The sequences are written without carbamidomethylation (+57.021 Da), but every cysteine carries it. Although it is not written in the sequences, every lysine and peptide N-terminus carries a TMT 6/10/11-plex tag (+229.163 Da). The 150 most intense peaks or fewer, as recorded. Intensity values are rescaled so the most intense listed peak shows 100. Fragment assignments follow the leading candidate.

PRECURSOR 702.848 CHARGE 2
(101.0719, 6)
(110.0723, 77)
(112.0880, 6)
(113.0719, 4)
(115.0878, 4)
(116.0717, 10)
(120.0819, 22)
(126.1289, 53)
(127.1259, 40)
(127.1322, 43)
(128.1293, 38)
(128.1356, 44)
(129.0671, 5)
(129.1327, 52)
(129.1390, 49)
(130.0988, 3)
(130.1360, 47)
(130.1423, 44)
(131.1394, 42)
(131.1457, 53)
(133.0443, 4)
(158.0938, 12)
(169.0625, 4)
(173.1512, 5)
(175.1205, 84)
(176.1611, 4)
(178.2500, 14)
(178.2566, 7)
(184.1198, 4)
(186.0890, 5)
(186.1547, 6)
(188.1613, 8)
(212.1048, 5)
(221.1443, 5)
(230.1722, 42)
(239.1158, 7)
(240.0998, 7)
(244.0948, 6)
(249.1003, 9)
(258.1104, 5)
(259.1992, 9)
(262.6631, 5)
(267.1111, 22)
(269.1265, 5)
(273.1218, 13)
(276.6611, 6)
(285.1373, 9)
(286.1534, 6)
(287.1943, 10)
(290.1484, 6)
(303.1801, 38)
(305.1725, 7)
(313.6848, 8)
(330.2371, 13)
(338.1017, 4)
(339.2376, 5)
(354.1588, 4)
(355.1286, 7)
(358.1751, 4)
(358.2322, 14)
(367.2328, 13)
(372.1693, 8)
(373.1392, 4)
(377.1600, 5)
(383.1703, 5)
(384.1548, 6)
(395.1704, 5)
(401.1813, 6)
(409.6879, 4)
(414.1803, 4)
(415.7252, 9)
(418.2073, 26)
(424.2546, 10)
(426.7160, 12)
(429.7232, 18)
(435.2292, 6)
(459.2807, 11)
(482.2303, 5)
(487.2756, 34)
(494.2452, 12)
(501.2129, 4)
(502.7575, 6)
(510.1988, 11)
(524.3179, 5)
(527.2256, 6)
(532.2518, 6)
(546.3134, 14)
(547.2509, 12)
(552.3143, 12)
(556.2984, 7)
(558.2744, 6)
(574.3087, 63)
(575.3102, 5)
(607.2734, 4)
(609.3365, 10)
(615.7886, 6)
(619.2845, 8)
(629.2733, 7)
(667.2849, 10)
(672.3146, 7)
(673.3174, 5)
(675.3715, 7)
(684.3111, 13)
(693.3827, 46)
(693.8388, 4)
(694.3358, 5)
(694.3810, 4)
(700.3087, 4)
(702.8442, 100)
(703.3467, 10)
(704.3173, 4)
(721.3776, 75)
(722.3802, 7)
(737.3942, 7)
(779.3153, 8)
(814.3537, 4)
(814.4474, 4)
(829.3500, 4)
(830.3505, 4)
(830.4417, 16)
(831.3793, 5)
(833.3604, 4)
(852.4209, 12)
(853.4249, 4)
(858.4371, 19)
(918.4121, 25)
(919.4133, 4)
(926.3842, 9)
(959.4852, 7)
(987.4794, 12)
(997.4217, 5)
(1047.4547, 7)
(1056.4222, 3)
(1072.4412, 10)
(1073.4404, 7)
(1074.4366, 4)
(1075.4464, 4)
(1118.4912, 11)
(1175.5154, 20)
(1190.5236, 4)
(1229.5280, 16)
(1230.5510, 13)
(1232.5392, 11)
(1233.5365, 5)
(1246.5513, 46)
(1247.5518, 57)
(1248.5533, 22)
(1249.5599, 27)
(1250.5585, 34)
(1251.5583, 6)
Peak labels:
175.12  y1
290.15  y2
418.21  y3
547.25  y4
684.31  y5
831.38  y6
918.41  y7
1047.45  y8
1118.49  y9
287.19  b1
358.23  b2
487.28  b3
574.31  b4
721.38  b5
858.44  b6
429.72  b6++
987.48  b7
494.25  b7++
558.27  b8++
615.79  b9++
158.09  y1-NH3
273.12  y2-NH3
401.18  y3-NH3
667.28  y5-NH3
814.35  y6-NH3
556.30  b4-H2O
607.27  b9-NH3++
259.20  a1
330.24  a2
459.28  a3
546.31  a4
693.38  a5
830.44  a6
959.49  a7
693.84  parent-H2O++
694.34  parent-NH3++
702.84  parent++
239.12  internal HE-CO
240.10  internal EQ-H2O
244.09  internal QD
249.10  internal HE-H2O
258.11  internal EQ
267.11  internal HE
285.14  internal FH
354.16  internal SFH-H2O
355.13  internal EQD-H2O
372.17  internal SFH
373.14  internal EQD
377.16  internal HEQ-H2O
395.17  internal HEQ
414.18  internal FHE
501.21  internal ESFH
510.20  internal HEQD
101.07  imm. Q
110.07  imm. H
112.09  imm. R-NH3
120.08  imm. F
230.17  tag ion
126.13  reporter
127.13  reporter
127.13  reporter
128.13  reporter
128.14  reporter
129.13  reporter
129.14  reporter
130.14  reporter
130.14  reporter
131.14  reporter
131.15  reporter
575.31  b4 13C
694.38  a5 13C
703.35  parent++ 13C
722.38  b5 13C
919.41  y7 13C
Peptide: GAESFHEQDR
P(correct): 99%
Modifications: only the fixed ones | Calculated monoisotopic mass: 1403.6632 Da | Explained intensity: 69% | Protein match: Oligoendopeptidase, M3 family (Dhaf_2943, B8FYP3) | Location: 29-38 | Organism: Desulfitobacterium hafniense | Order not shown by the fragments: none

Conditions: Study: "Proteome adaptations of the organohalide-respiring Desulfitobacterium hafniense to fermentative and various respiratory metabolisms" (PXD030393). Sample: Desulfitobacterium hafniense DCB-2. Experimental condition: strain: DCB-2; material: cells; extract: OFF-Gel peptide fraction; fraction: 02. Protease used: trypsin. Recorded with HCD fragmentation (instrument: Orbitrap Fusion Lumos).